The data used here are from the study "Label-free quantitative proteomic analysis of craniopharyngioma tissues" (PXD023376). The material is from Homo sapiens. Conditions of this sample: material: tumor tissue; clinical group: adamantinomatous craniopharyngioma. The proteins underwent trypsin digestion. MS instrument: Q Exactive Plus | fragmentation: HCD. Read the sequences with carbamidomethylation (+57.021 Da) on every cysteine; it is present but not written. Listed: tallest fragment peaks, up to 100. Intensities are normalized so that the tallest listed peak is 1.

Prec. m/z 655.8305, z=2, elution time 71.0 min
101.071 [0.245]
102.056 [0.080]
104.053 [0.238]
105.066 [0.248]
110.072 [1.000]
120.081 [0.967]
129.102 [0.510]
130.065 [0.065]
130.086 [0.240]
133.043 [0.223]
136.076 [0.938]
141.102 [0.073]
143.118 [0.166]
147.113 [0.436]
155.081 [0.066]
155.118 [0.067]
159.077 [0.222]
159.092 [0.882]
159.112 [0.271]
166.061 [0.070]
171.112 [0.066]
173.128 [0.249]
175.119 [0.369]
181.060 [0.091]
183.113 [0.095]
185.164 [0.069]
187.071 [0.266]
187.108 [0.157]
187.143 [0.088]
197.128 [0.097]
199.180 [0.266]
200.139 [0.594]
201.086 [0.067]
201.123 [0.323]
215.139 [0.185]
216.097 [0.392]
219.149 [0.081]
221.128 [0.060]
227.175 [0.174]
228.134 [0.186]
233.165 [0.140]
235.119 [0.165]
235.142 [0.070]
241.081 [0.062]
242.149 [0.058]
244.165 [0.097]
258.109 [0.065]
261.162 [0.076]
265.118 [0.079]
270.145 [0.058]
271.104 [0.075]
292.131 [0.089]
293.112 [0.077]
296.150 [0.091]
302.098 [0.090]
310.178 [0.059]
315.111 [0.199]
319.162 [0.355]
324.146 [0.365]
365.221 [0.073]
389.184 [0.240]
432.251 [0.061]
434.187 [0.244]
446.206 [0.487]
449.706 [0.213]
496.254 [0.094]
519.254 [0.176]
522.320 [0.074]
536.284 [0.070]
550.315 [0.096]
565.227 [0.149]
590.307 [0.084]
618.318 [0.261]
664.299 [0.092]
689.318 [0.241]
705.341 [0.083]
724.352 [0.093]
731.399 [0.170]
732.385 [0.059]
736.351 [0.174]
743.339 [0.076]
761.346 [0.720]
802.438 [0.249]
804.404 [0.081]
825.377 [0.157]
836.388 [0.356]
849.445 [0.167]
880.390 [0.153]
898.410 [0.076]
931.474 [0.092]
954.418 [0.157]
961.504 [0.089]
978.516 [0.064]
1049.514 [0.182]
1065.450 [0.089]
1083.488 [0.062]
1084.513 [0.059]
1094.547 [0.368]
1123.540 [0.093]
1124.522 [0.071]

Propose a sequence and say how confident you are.
LLWHPVMN(+0.98)GDK
Assignment confidence: very high

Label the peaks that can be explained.
104.053  imm(M)
110.072  imm(H)
129.102  y1-H2O
130.086  y1-NH3
147.113  y1
159.092  imm(W)
199.180  a2
227.175  b2
319.162  y3
434.187  y4
449.706  y8^2+
522.320  a4
550.315  b4
565.227  y5
664.299  y6
743.339  y7-H2O
761.346  y7
880.390  y8-H2O
898.410  y8
1049.514  b9

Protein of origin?
Myoferlin (MYOF, Q9NZM1), residues 1248 to 1258.

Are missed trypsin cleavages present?
No missed cleavages.

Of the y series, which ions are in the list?
y1, y3, y4, y5, y6, y7 and y8.